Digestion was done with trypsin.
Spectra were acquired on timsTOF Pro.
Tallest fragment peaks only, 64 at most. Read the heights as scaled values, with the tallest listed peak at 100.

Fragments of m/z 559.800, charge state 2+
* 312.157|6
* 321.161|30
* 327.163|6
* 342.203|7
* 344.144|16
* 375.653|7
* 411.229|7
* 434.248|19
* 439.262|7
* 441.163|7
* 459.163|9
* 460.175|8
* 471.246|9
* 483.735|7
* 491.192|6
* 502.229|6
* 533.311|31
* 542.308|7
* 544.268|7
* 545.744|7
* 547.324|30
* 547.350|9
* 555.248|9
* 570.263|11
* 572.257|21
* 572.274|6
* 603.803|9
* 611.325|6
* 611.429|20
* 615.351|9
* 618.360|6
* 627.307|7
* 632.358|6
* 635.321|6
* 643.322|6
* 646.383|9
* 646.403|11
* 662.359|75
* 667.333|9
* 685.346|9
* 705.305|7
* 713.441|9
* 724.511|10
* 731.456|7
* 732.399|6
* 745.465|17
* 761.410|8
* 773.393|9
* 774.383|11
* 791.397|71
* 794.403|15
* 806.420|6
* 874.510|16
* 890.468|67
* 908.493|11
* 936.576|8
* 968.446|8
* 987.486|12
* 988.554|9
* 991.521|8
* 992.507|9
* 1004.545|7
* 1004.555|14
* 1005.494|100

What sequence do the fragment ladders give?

Since the precursor at m/z 559.800 has charge 2+, its neutral mass is 1117.585 Da.

The y ladder begins at 19.018 (water plus a proton) and is read from the C-terminus:
y2 321.161: +302.143 = a gap that fits C(+71.04) + K (order open)
y3 434.248: +113.087 = L/I
y4 547.324: +113.076 = L/I
y5 662.359: +115.035 = D
y6 791.397: +129.038 = E
y7 890.468: +99.071 = V
y8 1005.494: +115.026 = D
From the end of the y ladder to the whole peptide (MH+): 113.10 = L/I

We read the b series from the N-terminus, starting from a proton (1.007):
b 572.257: +571.250 = an unresolved gap
b 685.346: +113.089 = L/I
The gap from the last b ion to the whole peptide (MH+, less water) is 415.24, which corresponds to an unresolved gap

Together the steps give LDVEDLL(302.143 Da), with each open stretch written as its mass. Each L may be isoleucine.

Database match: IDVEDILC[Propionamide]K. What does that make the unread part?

302.143 = C[Propionamide]K (calculated 302.141)
Peptide mass: 1117.569 Da (calculated).

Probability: 0.99
Fragment annotation: 1005.494 is y8 | 662.359 is y5 | 791.397 is y6 | 890.468 is y7 | 321.161 is y2 | 547.324 is y4 | 572.257 is b5 | 434.248 is y3 | 344.144 is internal-DVE | 987.486 is y8-H2O | 774.383 is y6-NH3 | 667.333 is b6-H2O | 773.393 is y6-H2O | 685.346 is b6 | 471.246 is internal-EDIL | 342.203 is internal-DIL